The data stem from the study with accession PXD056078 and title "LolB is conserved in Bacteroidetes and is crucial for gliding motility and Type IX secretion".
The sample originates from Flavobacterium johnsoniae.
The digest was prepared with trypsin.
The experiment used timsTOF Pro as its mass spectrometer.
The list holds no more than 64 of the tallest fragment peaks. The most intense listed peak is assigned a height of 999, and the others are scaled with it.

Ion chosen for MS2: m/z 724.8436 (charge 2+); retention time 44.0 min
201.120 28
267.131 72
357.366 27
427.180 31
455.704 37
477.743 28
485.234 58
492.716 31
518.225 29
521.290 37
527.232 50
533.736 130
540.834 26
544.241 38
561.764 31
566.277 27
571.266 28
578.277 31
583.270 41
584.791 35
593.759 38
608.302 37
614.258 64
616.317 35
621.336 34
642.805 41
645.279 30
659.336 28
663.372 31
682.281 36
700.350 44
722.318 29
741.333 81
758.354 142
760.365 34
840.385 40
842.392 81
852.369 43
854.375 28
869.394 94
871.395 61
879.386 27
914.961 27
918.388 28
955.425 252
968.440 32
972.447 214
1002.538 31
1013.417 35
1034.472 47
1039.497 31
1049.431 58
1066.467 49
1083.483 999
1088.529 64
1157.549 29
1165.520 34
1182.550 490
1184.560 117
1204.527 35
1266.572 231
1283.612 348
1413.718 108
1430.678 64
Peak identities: 267.13 = y2 | 477.74 = y8-H2O++ | 533.74 = b9-NH3++ | 583.27 = b10-NH3++ | 608.30 = y5 | 614.26 = b5 | 955.43 = b8 | 1083.48 = b9 | 1165.52 = b10-NH3 | 1182.55 = b10 | 1266.57 = b11-NH3
Sequence: DVFDHLNNQVTF (0.99)
Molecular formula: C65H93N17O21 | Calculated monoisotopic mass: 1447.6732 Da | Mass error: -0.4 ppm | Explained intensity: 46% | Cleavages seen: 5 of 11 | Termini: one end was not made by the enzyme